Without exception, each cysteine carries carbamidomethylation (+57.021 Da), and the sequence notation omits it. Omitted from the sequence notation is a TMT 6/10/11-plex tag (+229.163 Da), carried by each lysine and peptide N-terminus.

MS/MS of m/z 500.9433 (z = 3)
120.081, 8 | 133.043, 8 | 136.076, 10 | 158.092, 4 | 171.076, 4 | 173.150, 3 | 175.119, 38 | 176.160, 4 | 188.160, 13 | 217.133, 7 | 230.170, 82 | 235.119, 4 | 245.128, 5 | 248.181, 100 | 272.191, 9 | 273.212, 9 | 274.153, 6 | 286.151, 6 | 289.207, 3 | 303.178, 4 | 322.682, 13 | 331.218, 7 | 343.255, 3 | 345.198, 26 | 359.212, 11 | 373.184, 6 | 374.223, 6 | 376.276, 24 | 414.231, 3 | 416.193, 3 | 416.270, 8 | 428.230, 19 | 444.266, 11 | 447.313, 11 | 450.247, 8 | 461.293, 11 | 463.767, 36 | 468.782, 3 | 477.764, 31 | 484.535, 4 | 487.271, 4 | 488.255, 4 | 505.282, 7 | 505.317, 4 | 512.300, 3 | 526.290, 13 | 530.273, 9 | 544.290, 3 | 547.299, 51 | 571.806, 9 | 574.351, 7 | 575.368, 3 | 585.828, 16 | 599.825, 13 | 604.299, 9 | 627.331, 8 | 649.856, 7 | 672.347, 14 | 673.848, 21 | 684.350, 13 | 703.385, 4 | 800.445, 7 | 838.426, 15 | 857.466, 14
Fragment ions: 175.119 = y1+, 303.178 = y2+, 450.247 = y3+, 547.299 = y4+, 274.153 = y4++, 703.385 = y6+, 800.445 = y7+, 857.466 = y8+, 571.806 = y10++, 359.212 = b1+, 488.255 = b2+, 322.682 = b3++, 428.230 = b6++, 477.764 = b7++, 526.290 = b8++, 599.825 = b9++, 158.092 = y1-NH3+, 286.151 = y2-NH3+, 530.273 = y4-NH3+, 627.331 = b3-NH3+, 684.350 = b4-NH3+, 838.426 = b6-NH3+, 331.218 = a1+, 373.184 = int PFQ, 120.081 = immonium F, 230.170 = intact tag
Peptide call: EERGPGVPFQR
Probability correct: 0.99
Modifications: only the fixed ones
Chemical formula: C63[13C]4H106N19[15N]O19
Monoisotopic mass: 1499.8048 Da
Precursor error: +2.2 ppm
Bond coverage: 10 of 10
Protein's organism: Homo sapiens
Order not shown by the fragments: none

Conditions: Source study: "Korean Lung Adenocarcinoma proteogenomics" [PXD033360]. Taxonomy: Homo sapiens. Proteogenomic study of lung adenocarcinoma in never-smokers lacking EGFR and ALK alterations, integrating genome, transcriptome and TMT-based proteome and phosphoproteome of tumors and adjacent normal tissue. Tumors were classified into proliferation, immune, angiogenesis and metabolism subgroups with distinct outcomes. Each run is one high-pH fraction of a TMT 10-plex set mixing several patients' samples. Recorded for this sample: material: lung tissue; clinical group: never-smoker lung adenocarcinoma without EGFR or ALK alteration; extract: tryptic peptides, high-pH reversed-phase fraction, global proteome; fraction: 20. Proteolysis was carried out with trypsin. Fragment spectra were generated by HCD and measured on Q Exactive.